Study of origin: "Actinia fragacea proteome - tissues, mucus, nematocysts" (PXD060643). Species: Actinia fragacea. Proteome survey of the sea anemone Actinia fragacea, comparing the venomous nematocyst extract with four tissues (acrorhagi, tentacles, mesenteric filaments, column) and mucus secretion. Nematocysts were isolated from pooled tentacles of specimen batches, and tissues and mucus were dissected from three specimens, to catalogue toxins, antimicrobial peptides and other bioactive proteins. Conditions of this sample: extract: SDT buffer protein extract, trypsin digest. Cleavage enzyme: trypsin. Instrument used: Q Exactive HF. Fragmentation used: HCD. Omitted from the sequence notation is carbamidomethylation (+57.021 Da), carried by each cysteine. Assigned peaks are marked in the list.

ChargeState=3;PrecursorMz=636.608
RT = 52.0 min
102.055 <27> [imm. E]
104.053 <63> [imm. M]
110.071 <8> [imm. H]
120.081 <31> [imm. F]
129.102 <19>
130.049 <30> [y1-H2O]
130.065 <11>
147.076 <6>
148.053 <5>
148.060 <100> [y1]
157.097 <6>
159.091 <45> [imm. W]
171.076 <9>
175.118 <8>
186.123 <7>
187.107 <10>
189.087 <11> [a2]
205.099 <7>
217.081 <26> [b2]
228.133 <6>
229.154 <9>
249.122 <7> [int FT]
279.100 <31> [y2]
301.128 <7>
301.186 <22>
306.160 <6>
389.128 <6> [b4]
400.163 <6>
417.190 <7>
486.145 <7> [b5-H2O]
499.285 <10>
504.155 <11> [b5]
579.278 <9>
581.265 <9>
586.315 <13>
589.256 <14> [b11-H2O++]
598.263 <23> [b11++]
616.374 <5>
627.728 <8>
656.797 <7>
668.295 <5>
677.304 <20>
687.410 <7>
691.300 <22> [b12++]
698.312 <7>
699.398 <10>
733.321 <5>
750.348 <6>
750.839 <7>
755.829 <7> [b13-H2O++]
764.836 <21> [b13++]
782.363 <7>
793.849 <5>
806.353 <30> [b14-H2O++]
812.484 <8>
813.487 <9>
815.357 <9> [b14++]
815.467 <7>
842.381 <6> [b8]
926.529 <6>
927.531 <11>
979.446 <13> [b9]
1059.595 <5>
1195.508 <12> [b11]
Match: TDGDDKPIHSEWFTME
Estimated probability: 99%
Also possible: none close
Modified residues: none | Molecular formula: C83H118N20O30S | Calculated monoisotopic mass: 1906.8043 Da | Share of listed intensity explained: 62% | Precursor neutral mass: 1906.802 Da | Termini: one end was not made by the enzyme | Residues whose order the peaks leave open: T1-D2, G3-D4, K6-I8, S10-E11